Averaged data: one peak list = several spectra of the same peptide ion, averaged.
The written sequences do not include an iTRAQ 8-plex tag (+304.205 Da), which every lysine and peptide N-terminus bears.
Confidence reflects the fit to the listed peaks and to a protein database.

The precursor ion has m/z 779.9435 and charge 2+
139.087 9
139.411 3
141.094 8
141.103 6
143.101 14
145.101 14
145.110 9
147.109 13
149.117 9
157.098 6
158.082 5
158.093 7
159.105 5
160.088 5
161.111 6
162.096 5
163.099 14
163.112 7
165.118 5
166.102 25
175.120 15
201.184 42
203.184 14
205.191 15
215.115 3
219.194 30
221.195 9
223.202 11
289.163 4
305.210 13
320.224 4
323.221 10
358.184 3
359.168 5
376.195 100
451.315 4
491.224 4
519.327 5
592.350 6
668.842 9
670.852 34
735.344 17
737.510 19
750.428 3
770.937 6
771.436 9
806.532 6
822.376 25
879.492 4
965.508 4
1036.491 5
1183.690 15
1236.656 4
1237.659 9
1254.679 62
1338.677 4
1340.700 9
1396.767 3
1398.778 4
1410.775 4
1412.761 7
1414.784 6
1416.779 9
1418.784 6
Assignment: KSPFDSGGR (confidence 99%)
Modifications: only the fixed ones; Intensity explained: 34%; Backbone bonds with an ion: 6 of 8
Annotated peaks:
* 158.093 = y1-NH3+
* 175.120 = y1+
* 215.115 = y2-NH3+
* 289.163 = y3+
* 305.210 = whole tag
* 358.184 = y4-H2O+
* 359.168 = y4-NH3+
* 376.195 = y4+
* 491.224 = y5+
* 592.350 = b5++
* 735.344 = y7+
* 737.510 = b1+
* 770.937 = prec-H2O++
* 771.436 = prec-NH3++
* 806.532 = b2-H2O+
* 822.376 = y8+
* 1183.690 = b5+

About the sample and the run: Sample source (organism): Escherichia coli. How were the ions fragmented? By HCD.